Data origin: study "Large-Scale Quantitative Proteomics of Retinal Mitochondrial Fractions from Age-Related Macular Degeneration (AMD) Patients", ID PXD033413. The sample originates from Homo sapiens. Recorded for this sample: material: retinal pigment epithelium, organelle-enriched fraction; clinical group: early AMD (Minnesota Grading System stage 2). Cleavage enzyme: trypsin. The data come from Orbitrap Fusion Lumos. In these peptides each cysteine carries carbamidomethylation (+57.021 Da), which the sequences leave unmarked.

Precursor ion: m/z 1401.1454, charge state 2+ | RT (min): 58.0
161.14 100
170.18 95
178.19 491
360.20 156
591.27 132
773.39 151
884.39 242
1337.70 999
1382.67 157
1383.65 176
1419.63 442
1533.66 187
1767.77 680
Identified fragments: 360.20 -> y3 +ANR | 1419.63 -> y15 | 1533.66 -> y16 +N | 1767.77 -> y18 +PH | 884.39 -> y18 2+ | 591.27 -> b5 | 1382.67 -> b13
Peptide candidates: {"SFEQVSGVTVPHNPSSAVGCGAGTDANR": 0.60}
Neutral mass: 2800.276 Da